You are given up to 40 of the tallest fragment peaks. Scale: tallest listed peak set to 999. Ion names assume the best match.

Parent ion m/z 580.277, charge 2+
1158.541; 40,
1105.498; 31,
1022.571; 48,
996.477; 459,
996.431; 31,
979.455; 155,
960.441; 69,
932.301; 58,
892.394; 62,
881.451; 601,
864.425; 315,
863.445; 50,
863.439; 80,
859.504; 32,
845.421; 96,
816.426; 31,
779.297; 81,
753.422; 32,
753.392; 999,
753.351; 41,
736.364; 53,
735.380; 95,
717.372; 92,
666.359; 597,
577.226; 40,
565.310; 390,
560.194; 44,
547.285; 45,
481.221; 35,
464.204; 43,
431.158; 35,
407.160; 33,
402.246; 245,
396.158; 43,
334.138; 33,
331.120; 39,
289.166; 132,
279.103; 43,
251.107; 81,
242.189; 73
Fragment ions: 289.166 = y2 +NR, 402.246 = y3 +L, 565.310 = y4 +Y, 666.359 = y5 +T, 753.392 = y6 +S, 881.451 = y7 +Q, 996.477 = y8 +D, 407.160 = b3 +YDQ, 735.380 = y6-H2O, 736.364 = y6-NH3, 863.439 = y7-H2O, 864.425 = y7-NH3, 979.455 = y8-NH3, 577.226 = b5-H2O, 251.107 = a2
Best hit: YDQSTYLNR
Match confidence: 0.99
Mods: none | Molecular formula: C50H74N14O18 | Intensity explained: 78% | Bond coverage: 7 of 8 | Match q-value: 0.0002

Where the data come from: The proteins underwent trypsin digestion. The data come from timsTOF Pro.